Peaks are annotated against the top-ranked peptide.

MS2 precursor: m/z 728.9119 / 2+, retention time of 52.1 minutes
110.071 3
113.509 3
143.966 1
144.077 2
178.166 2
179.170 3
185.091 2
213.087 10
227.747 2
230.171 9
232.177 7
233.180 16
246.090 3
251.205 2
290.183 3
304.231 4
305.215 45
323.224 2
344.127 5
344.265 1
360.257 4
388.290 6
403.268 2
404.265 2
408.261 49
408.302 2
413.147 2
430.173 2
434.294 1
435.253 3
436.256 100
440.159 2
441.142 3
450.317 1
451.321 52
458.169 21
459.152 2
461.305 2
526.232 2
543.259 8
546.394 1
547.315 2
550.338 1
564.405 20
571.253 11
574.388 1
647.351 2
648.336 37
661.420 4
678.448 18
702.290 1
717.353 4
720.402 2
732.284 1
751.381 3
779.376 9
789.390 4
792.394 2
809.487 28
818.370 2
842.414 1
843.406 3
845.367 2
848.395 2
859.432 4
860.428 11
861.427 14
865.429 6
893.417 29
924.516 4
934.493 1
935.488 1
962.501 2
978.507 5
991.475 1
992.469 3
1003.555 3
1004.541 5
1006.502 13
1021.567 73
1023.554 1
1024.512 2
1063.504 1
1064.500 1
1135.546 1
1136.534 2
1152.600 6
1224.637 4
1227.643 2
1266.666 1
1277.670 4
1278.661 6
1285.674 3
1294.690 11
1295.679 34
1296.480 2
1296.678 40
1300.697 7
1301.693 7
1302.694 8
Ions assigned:
- 451.321: y1
- 564.405: y2
- 678.448: y3
- 809.487: y4
- 924.516: y5
- 1021.567: y6
- 436.256: b1
- 648.336: b3
- 779.376: b4
- 893.417: b5
- 1006.502: b6
- 434.294: y1-17
- 546.394: y2-18
- 661.420: y3-17
- 1003.555: y6-18
- 1004.541: y6-17
- 408.261: a1
- 751.381: a4
- 865.429: a5
- 978.507: a6
- 720.402: p-17(2+)
- 185.091: internal PD-28
- 213.087: internal PD
- 246.090: internal MN
- 344.127: internal PDM
- 458.169: internal PDMN
- 571.253: internal PDMNI
- 305.215: tag ion
Top candidate: (+304.21)-MPDMNIK(+304.21) (0.99)
Modified residues: a TMTpro tag on the N-terminus and a TMTpro tag on K7
Cleavages seen: 6 of 6
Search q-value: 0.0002

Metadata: Sample origin: Homo sapiens. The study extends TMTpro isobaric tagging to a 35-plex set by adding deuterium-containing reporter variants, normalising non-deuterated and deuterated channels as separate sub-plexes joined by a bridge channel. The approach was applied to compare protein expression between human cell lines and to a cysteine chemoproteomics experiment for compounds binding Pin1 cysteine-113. Sample details: material: cells. The peptides come from proteins digested with trypsin. Fragmented by HCD.